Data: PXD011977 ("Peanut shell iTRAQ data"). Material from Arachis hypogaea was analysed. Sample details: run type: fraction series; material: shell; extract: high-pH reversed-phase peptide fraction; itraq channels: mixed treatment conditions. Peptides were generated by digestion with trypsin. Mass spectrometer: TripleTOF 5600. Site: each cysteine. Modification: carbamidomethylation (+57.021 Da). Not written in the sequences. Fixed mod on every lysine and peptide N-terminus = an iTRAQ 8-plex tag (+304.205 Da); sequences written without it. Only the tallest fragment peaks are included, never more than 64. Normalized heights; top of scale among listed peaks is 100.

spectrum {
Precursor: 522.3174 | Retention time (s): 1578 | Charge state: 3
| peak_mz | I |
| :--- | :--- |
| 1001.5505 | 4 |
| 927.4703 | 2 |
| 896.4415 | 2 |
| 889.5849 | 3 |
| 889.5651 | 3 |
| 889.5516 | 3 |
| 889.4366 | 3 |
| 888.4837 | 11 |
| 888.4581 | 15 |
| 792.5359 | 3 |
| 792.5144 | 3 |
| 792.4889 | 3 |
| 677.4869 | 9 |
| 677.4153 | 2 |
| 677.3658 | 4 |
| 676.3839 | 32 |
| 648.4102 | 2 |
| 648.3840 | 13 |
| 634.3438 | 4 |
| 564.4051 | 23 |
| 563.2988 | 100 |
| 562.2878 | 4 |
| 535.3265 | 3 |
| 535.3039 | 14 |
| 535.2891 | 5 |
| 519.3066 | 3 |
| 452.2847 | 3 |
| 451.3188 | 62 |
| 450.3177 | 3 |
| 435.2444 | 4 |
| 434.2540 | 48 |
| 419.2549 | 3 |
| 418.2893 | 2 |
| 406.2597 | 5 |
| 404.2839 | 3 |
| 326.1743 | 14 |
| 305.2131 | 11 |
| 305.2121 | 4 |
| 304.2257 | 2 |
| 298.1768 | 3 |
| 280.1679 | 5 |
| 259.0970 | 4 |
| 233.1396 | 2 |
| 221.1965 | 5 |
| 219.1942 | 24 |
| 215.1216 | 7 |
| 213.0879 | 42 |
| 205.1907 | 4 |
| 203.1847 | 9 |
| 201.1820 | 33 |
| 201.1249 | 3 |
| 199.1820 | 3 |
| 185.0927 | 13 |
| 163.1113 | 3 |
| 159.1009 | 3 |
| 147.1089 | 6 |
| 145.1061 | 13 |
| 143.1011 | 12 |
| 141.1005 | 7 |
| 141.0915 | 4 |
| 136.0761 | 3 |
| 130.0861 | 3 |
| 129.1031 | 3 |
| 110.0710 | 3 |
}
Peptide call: EEIPDLLK - very high
Intensity explained: 63%; Bonds covered: 7 of 7; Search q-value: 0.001; Observed mass: 1563.930 Da; Residues whose order the peaks leave open: none
Fragment ions: 185.0927 [internal PD-CO]; 213.0879 [internal PD]; 305.2131 [whole tag]; 326.1743 [internal IPD]; 406.2597 [a1]; 434.2540 [b1]; 451.3188 [y1]; 535.3039 [a2]; 563.2988 [b2]; 564.4051 [y2]; 648.3840 [a3]; 676.3839 [b3]; 677.4869 [y3]; 792.5144 [y4]; 888.4581 [b5]; 889.5651 [y5]; 1001.5505 [b6]